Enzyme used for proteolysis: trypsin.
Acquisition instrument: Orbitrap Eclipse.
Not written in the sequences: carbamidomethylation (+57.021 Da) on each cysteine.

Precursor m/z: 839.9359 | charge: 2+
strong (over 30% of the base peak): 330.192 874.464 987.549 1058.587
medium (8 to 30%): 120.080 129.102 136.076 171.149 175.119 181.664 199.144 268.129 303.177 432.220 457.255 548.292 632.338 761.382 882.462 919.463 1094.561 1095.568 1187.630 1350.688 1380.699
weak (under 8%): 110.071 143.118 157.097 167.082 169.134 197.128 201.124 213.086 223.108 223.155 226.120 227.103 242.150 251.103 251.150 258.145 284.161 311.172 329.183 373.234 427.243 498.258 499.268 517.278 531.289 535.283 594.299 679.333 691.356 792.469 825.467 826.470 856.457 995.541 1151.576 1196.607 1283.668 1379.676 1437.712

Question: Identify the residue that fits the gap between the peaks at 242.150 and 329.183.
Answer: Observed difference: 87.033. Matching residue: serine (S). Residue mass: 87.032.

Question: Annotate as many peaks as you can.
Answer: 1058.587 [y9] | 874.464 [y7] | 987.549 [y8] | 761.382 [y6] | 1187.630 [y10] | 632.338 [y5] | 1350.688 [y11] | 175.119 [y1] | 136.076 [Y immonium] | 303.177 [y2] | 432.220 [y3] | 856.457 [y7-H2O] | 258.145 [internal GLS] | 242.150 [b3] | 1437.712 [y12] | 531.289 [y4] | 329.183 [b4] | 311.172 [b4-H2O]

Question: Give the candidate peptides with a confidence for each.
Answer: AGLSYEALLETVEQR
Certainty: 99%

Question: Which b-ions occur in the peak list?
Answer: b3 and b4.

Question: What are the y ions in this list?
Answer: y1, y2, y3, y4, y5, y6, y7, y8, y9, y10, y11 and y12.